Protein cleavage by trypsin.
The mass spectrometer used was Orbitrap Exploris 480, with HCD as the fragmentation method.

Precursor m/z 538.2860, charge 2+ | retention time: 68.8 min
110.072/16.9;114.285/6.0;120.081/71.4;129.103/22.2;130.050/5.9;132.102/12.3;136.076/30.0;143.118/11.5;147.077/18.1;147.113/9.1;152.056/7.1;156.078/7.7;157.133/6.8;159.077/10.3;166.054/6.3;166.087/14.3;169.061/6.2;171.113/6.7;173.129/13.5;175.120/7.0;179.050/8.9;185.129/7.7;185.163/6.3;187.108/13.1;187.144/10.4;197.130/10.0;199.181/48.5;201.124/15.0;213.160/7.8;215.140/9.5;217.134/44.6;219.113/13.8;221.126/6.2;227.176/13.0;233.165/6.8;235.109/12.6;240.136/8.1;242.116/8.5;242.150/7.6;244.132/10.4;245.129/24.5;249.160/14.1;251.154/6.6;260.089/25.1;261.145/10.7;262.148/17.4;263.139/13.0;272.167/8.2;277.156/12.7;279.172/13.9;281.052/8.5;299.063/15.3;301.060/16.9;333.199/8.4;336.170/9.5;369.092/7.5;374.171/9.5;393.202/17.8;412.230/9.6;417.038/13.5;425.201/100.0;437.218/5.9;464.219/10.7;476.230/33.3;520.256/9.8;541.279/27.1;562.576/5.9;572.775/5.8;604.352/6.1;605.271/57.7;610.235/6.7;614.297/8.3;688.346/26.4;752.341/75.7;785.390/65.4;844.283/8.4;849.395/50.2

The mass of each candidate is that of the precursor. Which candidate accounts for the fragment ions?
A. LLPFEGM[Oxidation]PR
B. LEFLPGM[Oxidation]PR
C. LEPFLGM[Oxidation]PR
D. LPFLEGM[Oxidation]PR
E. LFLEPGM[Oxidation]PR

Candidate A. Matched b and y fragment ions: 7 for A, 3 for B, 3 for C, 4 for D and 3 for E.

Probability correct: 99%
Peak identities:
120.081,F immonium
175.120,y_1
199.181,a_2
227.176,b_2
374.171,int. PFE
393.202,y_7-CH4SO²⁺
412.230,y_4-CH4SO
425.201,y_7²⁺
476.230,y_4
605.271,y_5
688.346,y_6-CH4SO
752.341,y_6
849.395,y_7